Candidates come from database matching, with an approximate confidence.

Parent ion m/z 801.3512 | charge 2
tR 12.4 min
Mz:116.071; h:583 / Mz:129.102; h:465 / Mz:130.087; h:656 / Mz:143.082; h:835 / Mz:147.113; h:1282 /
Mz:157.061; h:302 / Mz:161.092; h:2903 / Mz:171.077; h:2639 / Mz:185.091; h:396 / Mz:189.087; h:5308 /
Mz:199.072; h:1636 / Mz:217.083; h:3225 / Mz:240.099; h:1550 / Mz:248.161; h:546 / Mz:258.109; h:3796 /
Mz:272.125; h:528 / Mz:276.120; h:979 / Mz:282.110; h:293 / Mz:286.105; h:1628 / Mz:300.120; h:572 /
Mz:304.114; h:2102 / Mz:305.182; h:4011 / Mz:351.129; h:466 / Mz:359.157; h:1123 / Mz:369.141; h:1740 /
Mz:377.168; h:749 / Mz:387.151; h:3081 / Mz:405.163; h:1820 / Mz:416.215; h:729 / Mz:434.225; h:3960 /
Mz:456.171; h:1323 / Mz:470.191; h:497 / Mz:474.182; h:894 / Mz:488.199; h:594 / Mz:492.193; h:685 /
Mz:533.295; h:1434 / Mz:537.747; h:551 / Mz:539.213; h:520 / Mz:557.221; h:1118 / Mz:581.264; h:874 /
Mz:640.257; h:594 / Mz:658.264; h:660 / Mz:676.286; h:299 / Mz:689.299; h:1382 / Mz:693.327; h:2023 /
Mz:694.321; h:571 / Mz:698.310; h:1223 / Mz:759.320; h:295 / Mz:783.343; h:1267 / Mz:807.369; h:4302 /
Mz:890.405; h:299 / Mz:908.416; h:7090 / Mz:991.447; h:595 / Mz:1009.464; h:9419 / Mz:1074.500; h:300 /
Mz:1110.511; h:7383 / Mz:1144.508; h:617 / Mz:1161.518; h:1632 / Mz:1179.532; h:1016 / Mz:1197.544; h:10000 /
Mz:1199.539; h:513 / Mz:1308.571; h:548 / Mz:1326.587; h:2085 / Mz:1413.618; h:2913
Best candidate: TSSESTTTNC(cam)VEGTK
Confidence: 99%
Elemental formula: C61H104N18O30S
Calculated monoisotopic mass: 1600.6886 Da
Mass error: -0.5 ppm
Cleavages seen: 13 of 14
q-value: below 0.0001
Source protein: Proteasome activator complex subunit 3 (NEZAVI_LOCUS7365, A0A9P0H8W6)
Assignments: y11 1197.54 | y9 1009.46 | y10 1110.51 | y8 908.42 | b2 189.09 | y7 807.37 | y3 305.18 | y4 434.23 | b3-H2O 258.11 | internal-SE 217.08 | b4-H2O 387.15 | y13 1413.62 | a2 161.09 | b2-H2O 171.08 | internal-SSE 304.11 | y12 1326.59 | y6 693.33 | b4 405.16 | internal-SE-H2O 199.07 | internal-SSE-H2O 286.11 | y5 533.30 | y1 147.11 | y13-H2O^2+ 698.31 | y11-H2O 1179.53 | b3 276.12 | b5-H2O 474.18 | a4 377.17 | y4-H2O 416.22 | b5 492.19 | y1-NH3 130.09 | y9-H2O 991.45 | y12-H2O 1308.57 | y2 248.16 | y1-H2O 129.10 | y8-H2O 890.41 | b7-H2O 676.29

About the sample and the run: Sample source (organism): Nezara viridula. Recorded for this sample: material: salivary glands; sex and stage: mature female; extract: soluble protein extract, trypsin digest. Digestion protease: trypsin. Acquisition was done on Q Exactive Plus.